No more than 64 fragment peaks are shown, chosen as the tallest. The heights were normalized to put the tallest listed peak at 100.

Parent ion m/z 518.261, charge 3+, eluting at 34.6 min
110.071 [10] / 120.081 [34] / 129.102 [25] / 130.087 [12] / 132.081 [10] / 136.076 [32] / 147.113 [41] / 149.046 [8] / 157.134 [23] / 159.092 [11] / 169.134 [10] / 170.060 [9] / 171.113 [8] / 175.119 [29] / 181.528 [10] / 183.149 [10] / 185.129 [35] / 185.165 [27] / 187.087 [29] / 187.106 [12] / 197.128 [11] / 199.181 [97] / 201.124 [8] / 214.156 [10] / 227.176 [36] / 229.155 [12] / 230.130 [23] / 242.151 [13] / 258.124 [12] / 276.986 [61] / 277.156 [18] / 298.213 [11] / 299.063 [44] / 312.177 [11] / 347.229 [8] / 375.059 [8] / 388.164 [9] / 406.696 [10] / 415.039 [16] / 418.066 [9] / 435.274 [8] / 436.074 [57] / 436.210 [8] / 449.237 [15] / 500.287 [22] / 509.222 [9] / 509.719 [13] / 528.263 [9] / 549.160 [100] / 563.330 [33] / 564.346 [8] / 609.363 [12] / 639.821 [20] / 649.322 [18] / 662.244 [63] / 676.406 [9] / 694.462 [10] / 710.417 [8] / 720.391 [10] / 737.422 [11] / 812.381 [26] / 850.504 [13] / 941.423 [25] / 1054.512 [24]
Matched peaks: imm H at 110.071, imm Y at 136.076, imm W at 159.092, y1 at 175.119, a2 at 230.130, b2 at 258.124, y2 at 312.177, y6 2+ at 406.696, y3 at 449.237, y10-NH3 2+ at 639.821, y5 at 649.322, y6 at 812.381, y7 at 941.423, y8 at 1054.512
Suggested sequence: AWQILEYAEHHR
Assignment confidence: very high
Chemical formula: C71H101N21O19; Explained intensity: 20%

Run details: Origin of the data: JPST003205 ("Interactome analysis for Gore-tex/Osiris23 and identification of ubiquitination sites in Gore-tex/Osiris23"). Sample: Drosophila melanogaster. The digesting enzyme was trypsin.